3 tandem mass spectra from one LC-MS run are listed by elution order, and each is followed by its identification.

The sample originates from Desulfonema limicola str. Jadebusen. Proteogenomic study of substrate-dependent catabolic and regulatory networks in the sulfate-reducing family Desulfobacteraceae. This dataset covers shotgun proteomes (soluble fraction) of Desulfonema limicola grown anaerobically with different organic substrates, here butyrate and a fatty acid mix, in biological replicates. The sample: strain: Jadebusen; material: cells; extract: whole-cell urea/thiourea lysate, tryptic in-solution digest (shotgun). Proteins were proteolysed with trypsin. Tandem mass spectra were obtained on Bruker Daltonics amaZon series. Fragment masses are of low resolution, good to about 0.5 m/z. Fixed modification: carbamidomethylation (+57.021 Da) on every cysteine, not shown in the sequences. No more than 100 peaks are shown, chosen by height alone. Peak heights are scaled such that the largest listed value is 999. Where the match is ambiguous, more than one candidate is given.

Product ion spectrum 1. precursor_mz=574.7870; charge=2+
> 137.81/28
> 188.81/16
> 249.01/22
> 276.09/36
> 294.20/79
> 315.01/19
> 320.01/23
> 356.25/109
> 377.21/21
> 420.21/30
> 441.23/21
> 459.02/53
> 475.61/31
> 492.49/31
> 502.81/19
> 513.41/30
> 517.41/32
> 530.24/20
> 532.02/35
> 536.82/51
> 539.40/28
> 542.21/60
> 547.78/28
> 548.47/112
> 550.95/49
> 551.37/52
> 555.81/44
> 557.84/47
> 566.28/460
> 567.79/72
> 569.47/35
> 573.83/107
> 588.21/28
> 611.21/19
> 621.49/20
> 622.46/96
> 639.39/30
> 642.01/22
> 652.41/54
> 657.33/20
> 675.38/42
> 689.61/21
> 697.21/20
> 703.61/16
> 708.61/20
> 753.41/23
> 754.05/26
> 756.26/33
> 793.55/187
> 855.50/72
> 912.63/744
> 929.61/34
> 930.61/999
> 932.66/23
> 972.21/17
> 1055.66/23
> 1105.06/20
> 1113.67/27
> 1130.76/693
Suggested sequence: SMHTAEVVFK
How sure: secure, 98%
Next best: none found
Calculated mass: 1147.5696 Da
Precursor error: -8.8 ppm
Bond coverage: 5 of 9
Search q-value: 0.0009
Order not shown by the fragments: S1-M2, T4-A5, F9-K10
Matched peaks:
y2	294.20
b3	356.25
y4	492.49
prec-H2O++	566.28
y5	621.49
b6-H2O	639.39
b6	657.33
y6-NH3	675.38
y7	793.55
b8	855.50
y8	930.61

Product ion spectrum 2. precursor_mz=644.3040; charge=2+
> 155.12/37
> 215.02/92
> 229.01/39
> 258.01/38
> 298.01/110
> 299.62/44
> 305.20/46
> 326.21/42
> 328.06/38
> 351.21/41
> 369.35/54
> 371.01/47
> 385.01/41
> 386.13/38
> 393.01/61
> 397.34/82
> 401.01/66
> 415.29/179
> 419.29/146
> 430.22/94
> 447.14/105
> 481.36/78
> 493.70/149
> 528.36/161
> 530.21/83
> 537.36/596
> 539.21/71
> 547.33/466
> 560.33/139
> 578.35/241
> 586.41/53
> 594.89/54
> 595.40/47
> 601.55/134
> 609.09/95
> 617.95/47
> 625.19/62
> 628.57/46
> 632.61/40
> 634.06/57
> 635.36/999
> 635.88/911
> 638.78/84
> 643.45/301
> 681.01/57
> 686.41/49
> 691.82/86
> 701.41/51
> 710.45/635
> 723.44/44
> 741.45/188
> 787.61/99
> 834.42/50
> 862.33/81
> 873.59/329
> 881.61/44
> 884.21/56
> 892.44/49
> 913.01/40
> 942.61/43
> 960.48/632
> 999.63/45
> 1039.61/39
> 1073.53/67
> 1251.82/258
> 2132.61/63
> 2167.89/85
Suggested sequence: VDLSYYQNTGK
How sure: secure, 99%
Next best: none found
Calculated mass: 1286.6143 Da
Precursor error: -16.2 ppm
Bond coverage: 8 of 10
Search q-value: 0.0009
Order not shown by the fragments: T9-K11
Matched peaks:
b2	215.02
y3	305.20
b4-H2O	397.34
b4	415.29
y4	419.29
y9-H2O++	528.36
y9++	537.36
y5	547.33
b5-H2O	560.33
b5	578.35
y10++	594.89
prec-H2O++	635.36
y6	710.45
b6-H2O	723.44
b6	741.45
y7	873.59
y8-H2O	942.61
y8	960.48
y9	1073.53

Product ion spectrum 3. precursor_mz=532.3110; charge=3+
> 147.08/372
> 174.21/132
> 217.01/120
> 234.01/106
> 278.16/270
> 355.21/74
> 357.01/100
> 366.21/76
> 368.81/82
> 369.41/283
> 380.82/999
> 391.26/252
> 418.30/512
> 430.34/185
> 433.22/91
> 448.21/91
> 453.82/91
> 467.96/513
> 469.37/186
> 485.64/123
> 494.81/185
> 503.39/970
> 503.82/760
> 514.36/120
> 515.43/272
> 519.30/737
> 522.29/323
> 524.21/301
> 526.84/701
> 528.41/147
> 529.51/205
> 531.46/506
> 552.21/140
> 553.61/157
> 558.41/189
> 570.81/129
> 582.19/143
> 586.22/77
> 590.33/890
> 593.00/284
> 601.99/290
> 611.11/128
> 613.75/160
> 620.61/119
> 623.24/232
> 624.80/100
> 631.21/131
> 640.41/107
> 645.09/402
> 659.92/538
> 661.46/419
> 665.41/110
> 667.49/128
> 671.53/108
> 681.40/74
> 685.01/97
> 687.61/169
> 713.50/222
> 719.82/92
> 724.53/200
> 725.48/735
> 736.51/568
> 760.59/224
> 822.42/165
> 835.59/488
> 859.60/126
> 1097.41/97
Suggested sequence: VQNPLALVVAAQIMK
How sure: secure, 99%
Next best: none found
Calculated mass: 1593.9276 Da
Precursor error: -10.3 ppm
Bond coverage: 10 of 14
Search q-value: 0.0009
Order not shown by the fragments: V1-L5
Matched peaks:
y1	147.08
y2	278.16
b7++	368.81
y7++	380.82
y3	391.26
b8++	418.30
y8++	430.34
b9++	467.96
b10++	503.39
y4	519.30
y10++	522.29
b5	552.21
y5	590.33
b6	623.24
y6	661.46
b7	736.51
y7	760.59
b8	835.59
y8	859.60